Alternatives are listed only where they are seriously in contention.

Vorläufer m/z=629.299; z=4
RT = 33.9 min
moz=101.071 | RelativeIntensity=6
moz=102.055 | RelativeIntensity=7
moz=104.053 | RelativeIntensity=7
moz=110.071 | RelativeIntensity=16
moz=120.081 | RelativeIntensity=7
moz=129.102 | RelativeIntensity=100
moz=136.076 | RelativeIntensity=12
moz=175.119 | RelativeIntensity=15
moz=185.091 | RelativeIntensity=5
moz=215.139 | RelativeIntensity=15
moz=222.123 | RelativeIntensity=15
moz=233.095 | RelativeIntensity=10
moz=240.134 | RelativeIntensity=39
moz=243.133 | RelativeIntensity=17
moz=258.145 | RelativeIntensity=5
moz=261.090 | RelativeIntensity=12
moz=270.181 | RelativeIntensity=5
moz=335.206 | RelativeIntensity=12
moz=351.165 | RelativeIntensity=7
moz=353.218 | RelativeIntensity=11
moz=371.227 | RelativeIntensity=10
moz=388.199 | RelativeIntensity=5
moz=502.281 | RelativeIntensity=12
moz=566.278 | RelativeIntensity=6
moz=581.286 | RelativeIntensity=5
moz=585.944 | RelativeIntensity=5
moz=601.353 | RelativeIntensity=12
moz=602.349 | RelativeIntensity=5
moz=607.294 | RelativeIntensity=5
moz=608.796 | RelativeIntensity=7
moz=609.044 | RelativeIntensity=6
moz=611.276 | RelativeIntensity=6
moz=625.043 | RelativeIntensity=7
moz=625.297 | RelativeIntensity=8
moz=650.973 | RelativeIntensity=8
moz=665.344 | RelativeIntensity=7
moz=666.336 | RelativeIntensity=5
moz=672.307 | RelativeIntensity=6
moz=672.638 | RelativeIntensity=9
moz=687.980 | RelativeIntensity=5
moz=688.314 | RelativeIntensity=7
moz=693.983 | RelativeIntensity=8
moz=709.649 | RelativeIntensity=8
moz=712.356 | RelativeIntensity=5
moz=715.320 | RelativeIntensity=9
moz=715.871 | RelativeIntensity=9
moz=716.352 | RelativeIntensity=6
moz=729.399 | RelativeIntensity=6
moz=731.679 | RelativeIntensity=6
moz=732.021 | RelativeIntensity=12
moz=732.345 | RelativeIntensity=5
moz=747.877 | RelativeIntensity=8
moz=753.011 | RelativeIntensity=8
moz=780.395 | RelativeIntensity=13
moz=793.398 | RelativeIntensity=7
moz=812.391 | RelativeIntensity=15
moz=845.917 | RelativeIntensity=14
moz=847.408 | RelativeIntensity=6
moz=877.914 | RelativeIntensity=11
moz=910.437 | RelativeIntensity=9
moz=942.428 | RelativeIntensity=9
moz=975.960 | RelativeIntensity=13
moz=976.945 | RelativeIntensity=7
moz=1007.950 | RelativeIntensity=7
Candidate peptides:
- EKLEMEMEAARHEHQVMLM[Oxidation]R [50%]
- EKLEMEMEAARHEHQVM[Oxidation]LMR [50%]
Taxon: Homo sapiens
Peak annotations under the best match: imm Q = 101.071; a1 = 102.055; imm M = 104.053; imm H = 110.071; y1 = 175.119; b2-H2O = 240.134; b2 = 258.145; b3-H2O = 353.218; b3 = 371.227; y4-CH4SO = 502.281; y4 = 566.278; precursor-NH3^4 = 625.043; precursor-NH3^4+i = 625.297; y5 = 665.344; y16^3 = 672.307; y16^3+i = 672.638; b17^3 = 693.983; y11^2 = 712.356; y17^3 = 715.320; y12-CH4SO^2 = 715.871; b18^3 = 731.679; y12^2 = 747.877; y18^3 = 753.011; y13-CH4SO^2 = 780.395; y6 = 793.398; y13^2 = 812.391; y14-CH4SO^2 = 845.917; y14^2 = 877.914; y15-CH4SO^2 = 910.437; y15^2 = 942.428; y16-CH4SO^2 = 975.960; y16^2 = 1007.950

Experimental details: The sample derives from Homo sapiens. For digestion, trypsin was used. Note that the data were acquired on Orbitrap Exploris 240 with HCD fragmentation.